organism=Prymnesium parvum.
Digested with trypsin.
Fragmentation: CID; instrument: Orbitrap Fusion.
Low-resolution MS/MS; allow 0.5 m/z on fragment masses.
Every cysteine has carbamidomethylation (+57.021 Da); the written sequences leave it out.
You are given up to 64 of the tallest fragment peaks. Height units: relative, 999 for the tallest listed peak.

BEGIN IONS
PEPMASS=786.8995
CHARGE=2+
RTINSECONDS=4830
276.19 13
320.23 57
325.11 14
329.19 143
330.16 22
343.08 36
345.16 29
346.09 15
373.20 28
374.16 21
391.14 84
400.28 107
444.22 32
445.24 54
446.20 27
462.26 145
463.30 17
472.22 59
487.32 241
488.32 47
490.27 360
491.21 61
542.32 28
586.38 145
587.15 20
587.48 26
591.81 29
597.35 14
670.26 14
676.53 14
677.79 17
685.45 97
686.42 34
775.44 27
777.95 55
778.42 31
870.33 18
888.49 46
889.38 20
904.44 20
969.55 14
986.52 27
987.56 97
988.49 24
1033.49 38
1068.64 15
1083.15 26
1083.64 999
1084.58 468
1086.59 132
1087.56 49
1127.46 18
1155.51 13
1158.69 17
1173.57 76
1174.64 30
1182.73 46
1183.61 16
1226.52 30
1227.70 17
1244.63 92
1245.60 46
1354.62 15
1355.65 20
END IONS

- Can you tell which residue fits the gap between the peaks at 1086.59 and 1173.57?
  gap=86.98; residue=serine (S); residue mass=87.03

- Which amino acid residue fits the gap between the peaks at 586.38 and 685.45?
  A residue mass of 99.07, that of valine (V), matches the observed gap of 99.07.

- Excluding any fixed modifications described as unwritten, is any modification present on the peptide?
  None.

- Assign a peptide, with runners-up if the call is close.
  AFGDVPSDVVVSAPGR (near certain)

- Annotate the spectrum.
  1083.64 y11+, 1084.58 y11+ isotope, 490.27 b5+, 487.32 y5+, 462.26 a5+, 586.38 y6+, 329.19 y3+, 1086.59 b11+, 400.28 y4+, 685.45 y7+, 987.56 b10+, 1244.63 b13+, 391.14 b4+, 1173.57 b12+, 491.21 b5+ isotope, 472.22 b5-H2O+, 777.95 precursor-H2O++, 1087.56 b11+ isotope, 488.32 y5+ isotope, 1245.60 b13+ isotope, 1182.73 y12+, 888.49 b9+, 686.42 y7+ isotope, 1174.64 b12+ isotope, 591.81 y12++, 373.20 b4-H2O+, 542.32 y11++, 986.52 y10+, 988.49 b10+ isotope, 889.38 b9+ isotope, 1183.61 y12+ isotope, 276.19 b3+

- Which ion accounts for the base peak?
  At m/z 1083.64: y11+, corresponding to the last 11 residues (PSDVVVSAPGR), charge 1+.

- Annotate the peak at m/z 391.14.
  At m/z 391.14 the ion is b4+, which denotes the first 4 residues (AFGD), charge 1+.

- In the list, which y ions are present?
  y3, y4, y5, y6, y7, y10, y11 and y12.

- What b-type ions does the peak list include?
  b3, b4, b5, b9, b10, b11, b12 and b13.